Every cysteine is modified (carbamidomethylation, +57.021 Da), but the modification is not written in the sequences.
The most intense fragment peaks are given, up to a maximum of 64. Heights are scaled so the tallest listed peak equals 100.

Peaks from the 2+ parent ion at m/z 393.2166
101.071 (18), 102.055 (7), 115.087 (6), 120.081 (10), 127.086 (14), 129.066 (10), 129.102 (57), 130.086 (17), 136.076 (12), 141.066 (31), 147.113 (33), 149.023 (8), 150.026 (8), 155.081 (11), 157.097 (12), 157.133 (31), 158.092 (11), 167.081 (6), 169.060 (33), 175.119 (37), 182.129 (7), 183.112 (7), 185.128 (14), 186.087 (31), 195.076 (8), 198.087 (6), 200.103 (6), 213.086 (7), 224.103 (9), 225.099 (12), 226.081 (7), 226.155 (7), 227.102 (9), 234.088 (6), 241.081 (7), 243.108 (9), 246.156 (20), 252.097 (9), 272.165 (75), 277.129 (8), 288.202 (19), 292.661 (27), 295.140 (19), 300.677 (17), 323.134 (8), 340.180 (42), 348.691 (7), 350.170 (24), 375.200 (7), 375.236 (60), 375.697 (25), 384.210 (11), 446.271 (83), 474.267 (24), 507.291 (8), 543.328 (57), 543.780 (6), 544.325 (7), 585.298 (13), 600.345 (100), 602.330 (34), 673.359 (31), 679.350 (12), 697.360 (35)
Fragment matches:
175.12	y1
288.20	y2
375.24	y3
446.27	y4
543.33	y5
272.17	y5++
600.35	y6
300.68	y6++
186.09	b2
243.11	b3
697.36	y7-NH3
348.69	y7-H2O++
169.06	b2-NH3
225.10	b3-H2O
226.08	b3-NH3
323.13	b4-NH3
158.09	a2
384.21	parent-H2O++
127.09	int GP-CO
155.08	int GP
Best hit: ANGPASLR
Probability correct: 0.99
PTMs: none; Theoretical neutral mass: 784.4192 Da; Share of listed intensity explained: 49%; Bonds covered: 6 of 7; Precursor neutral mass: 784.419 Da

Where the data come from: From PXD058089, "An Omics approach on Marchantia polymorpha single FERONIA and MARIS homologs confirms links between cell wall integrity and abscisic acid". This one is from Marchantia polymorpha. Sample details: run type: fraction series; material: thallus with rhizoids; pooled conditions: Tak-1, Tak-2, Mpfer-1, Mpmri-1; extract: strong cation exchange fractionation; fraction: SCX fraction 6. Peptides were generated by digestion with trypsin. The mass spectrometer used was Q Exactive Plus, with HCD as the fragmentation method.